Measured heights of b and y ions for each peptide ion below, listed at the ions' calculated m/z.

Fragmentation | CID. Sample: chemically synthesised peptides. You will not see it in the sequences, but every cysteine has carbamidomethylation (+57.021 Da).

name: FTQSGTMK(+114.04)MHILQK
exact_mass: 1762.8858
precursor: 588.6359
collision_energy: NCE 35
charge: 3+
mz: [249.123, 251.173, 275.171, 377.182, 385.223, 388.255, 464.214, 498.234, 501.340, 506.292, 521.235, 563.755, 571.812, 622.283, 632.284, 638.398, 650.847, 688.826, 694.363, 745.368, 753.324, 758.392, 769.439, 809.397, 1011.577]
rel: [26, 2, 2, 4, 2, 5, 11, 3, 3, 38, 16, 8, 25, 20, 4, 4, 65, 6, 93, 10, 6, 100, 15, 51, 2]
ann: ["b2", "y4²⁺", "y2", "b3", "y6²⁺", "y3", "b4", "b8²⁺", "y4", "y7²⁺", "b5", "b9²⁺", "y8²⁺", "b6", "b10²⁺", "y5", "y10²⁺", "b11²⁺", "y11²⁺", "b12²⁺", "b7", "y12²⁺", "y6", "b13²⁺", "y7"]

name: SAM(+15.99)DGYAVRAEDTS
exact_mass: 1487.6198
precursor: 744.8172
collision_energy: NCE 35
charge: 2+
mz: [306.112, 322.124, 421.139, 424.709, 451.167, 478.160, 484.219, 506.241, 522.204, 534.751, 584.259, 641.224, 665.783, 678.305, 692.296, 701.301, 712.261, 777.374, 811.329, 848.411, 967.430, 1011.474, 1038.467, 1068.496, 1167.510, 1183.523, 1282.537]
rel: [1, 4, 10, 1, 3, 4, 1, 3, 9, 1, 8, 33, 25, 87, 100, 13, 32, 31, 35, 52, 28, 8, 11, 20, 34, 12, 15]
ann: ["b3", "y3", "b4", "y8²⁺", "y4", "b5", "b9²⁺", "y9²⁺", "y5", "y10²⁺", "b11²⁺", "b6", "y12²⁺", "y6", "b13²⁺", "y13²⁺", "b7", "y7", "b8", "y8", "b9", "y9", "b10", "y10", "b11", "y11", "b12"]

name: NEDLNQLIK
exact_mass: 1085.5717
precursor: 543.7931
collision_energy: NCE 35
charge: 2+
mz: [244.093, 260.197, 359.120, 615.382, 714.305, 827.389, 843.493, 940.473]
rel: [17, 26, 9, 100, 13, 57, 96, 78]
ann: ["b2", "y2", "b3", "y5", "b6", "b7", "y7", "b8"]

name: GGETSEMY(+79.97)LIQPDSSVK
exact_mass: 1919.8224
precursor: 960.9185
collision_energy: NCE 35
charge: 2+
mz: [420.245, 535.272, 561.215, 615.294, 632.325, 680.815, 692.256, 745.336, 760.384, 839.376, 873.468, 903.897, 932.408, 935.285, 986.552, 1048.369, 1161.453, 1229.581, 1289.512, 1360.622, 1489.664, 1576.696, 1588.624, 1774.724]
rel: [5, 1, 3, 2, 100, 1, 3, 2, 45, 7, 19, 6, 6, 11, 14, 18, 41, 9, 53, 5, 2, 2, 2, 2]
ann: ["y4", "y5", "b6", "y10²⁺", "y6", "y11²⁺", "b7", "y12²⁺", "y7", "y14²⁺", "y8", "y15²⁺", "y16²⁺", "b8", "y9", "b9", "b10", "y10", "b11", "y11", "y12", "y13", "b14", "b16"]

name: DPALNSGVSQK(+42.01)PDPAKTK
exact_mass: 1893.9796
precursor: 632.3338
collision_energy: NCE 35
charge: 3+
mz: [213.087, 224.150, 272.676, 284.124, 378.716, 397.208, 511.251, 527.798, 544.345, 570.288, 571.314, 598.283, 620.848, 649.359, 692.875, 749.897, 754.373, 756.425, 806.439, 841.957, 874.944, 1139.569]
rel: [5, 2, 2, 22, 3, 15, 6, 1, 7, 6, 7, 4, 11, 10, 22, 100, 2, 10, 49, 37, 1, 1]
ann: ["b2", "y4²⁺", "y5²⁺", "b3", "y7²⁺", "b4", "b5", "y9²⁺", "y5", "b11²⁺", "y10²⁺", "b6", "y11²⁺", "y12²⁺", "y13²⁺", "y14²⁺", "b8", "y7", "y15²⁺", "y16²⁺", "b17²⁺", "b11"]

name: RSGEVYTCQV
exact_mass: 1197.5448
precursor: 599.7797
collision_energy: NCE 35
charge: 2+
mz: [244.140, 246.145, 301.162, 397.196, 406.175, 430.204, 477.211, 507.223, 529.273, 541.240, 670.286, 692.336, 769.355, 793.384, 953.415, 955.419, 1081.473]
rel: [2, 10, 2, 7, 14, 10, 12, 24, 38, 100, 22, 42, 9, 34, 29, 4, 3]
ann: ["b2", "y2", "b3", "b7²⁺", "y3", "b4", "b8²⁺", "y4", "b5", "b9²⁺", "y5", "b6", "y6", "b7", "b8", "y8", "b9"]

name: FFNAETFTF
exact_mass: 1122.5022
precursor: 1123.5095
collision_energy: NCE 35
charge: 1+
mz: [409.187, 480.224, 515.250, 609.267, 644.293, 710.314, 715.330, 829.373, 857.383, 958.430, 976.441]
rel: [4, 6, 4, 23, 23, 38, 4, 18, 71, 100, 10]
ann: ["b3", "b4", "y4", "b5", "y5", "b6", "y6", "y7", "b7", "b8", "y8"]

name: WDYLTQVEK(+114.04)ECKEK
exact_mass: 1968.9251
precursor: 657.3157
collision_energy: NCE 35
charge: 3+
mz: [302.114, 465.177, 468.234, 532.756, 564.281, 578.261, 582.290, 639.312, 646.319, 696.843, 703.833, 753.385, 834.917, 892.430, 912.417]
rel: [6, 3, 2, 3, 2, 2, 4, 5, 20, 29, 1, 33, 100, 13, 6]
ann: ["b2", "b3", "y6²⁺", "y7²⁺", "y4", "b4", "y8²⁺", "b9²⁺", "y9²⁺", "y10²⁺", "b10²⁺", "y11²⁺", "y12²⁺", "y13²⁺", "b13²⁺"]

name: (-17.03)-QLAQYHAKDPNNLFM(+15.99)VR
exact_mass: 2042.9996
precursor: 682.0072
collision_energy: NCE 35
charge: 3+
mz: [274.187, 296.160, 421.223, 424.219, 455.234, 503.761, 519.754, 561.274, 568.291, 587.282, 625.322, 660.840, 724.341, 729.370, 738.865, 795.418, 810.901, 812.399, 874.930, 909.461, 910.449, 923.473, 935.451, 1006.514, 1038.500, 1121.541, 1249.596]
rel: [2, 3, 5, 7, 1, 17, 7, 3, 44, 6, 17, 100, 13, 27, 14, 23, 18, 7, 1, 4, 3, 5, 3, 12, 18, 3, 2]
ann: ["y2", "b3", "y3", "b4", "y7²⁺", "y8²⁺", "b9²⁺", "y9²⁺", "y4", "b5", "y10²⁺", "y11²⁺", "b6", "y12²⁺", "b13²⁺", "y6", "y13²⁺", "b14²⁺", "y14²⁺", "y7", "y15²⁺", "b8", "b16²⁺", "y8", "b9", "y9", "b11"]